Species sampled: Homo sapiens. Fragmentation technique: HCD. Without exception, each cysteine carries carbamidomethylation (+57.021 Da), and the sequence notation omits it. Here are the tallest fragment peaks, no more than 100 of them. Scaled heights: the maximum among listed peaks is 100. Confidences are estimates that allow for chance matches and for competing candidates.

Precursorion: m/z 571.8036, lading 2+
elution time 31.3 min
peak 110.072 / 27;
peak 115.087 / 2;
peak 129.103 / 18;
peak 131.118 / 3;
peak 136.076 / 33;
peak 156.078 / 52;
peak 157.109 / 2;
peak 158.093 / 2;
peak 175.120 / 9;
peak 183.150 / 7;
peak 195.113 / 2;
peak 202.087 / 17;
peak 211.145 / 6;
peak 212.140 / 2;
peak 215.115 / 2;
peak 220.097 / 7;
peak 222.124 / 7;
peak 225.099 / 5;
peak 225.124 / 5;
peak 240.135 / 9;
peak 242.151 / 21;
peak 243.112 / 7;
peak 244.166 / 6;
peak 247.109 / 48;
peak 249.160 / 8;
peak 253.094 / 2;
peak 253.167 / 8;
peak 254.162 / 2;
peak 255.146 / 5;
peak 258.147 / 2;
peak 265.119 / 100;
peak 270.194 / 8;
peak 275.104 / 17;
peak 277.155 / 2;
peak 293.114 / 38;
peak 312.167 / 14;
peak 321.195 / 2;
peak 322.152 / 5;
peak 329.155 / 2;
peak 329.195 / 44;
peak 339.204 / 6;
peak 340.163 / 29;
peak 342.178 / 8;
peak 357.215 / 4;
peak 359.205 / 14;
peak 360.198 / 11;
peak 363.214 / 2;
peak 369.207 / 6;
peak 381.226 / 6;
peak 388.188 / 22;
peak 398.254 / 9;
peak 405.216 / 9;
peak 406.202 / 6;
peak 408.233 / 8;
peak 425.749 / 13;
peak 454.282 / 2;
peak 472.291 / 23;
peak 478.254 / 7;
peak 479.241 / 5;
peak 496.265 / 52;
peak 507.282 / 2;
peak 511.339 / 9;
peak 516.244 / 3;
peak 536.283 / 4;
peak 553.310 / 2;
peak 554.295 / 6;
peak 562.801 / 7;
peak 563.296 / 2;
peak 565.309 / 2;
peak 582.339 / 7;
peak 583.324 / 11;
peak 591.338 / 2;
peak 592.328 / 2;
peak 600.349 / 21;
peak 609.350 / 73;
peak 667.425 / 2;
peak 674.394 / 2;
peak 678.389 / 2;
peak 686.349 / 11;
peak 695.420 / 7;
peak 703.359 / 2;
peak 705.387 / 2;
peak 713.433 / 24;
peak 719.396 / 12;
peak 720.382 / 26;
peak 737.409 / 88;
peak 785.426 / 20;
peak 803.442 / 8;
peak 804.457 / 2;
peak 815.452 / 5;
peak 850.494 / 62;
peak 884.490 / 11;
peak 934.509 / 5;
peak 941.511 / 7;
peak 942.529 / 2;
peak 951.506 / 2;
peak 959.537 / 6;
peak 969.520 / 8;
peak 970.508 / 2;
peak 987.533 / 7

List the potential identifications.
EYLQIRPSH (confidence 99%)

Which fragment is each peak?
a2 265.119 | y6 737.409 | y5 609.350 | y7 850.494 | y1 156.078 | y4 496.265 | b2 293.114 | imm. Y 136.076 | y3 340.163 | imm. H 110.072 | y6-17 720.382 | b3-18 388.188 | internal-LQ 242.151 | b2-18 275.104 | y7(2+) 425.749 | y6-18 719.396 | internal-QIR 398.254 | internal-YLQ 405.216 | internal-LQIR 511.339 | internal-YL-28 249.160 | b6 803.442 | internal-IR 270.194 | b8-18 969.520 | p-18(2+) 562.801 | y2 243.112 | y4-18 478.254 | b8 987.533 | a8 959.537 | b3 406.202 | y6(2+) 369.207 | y4-17 479.241 | y3-18 322.152 | y2-18 225.099 | b4-18 516.244 | p-17(2+) 563.296 | y5-18 591.338 | y5-17 592.328 | y8(2+) 507.282 | b8-17 970.508 | internal-YL 277.155 | internal-RP 254.162 | internal-IRPS 454.282

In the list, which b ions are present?
b2, b3, b6 and b8.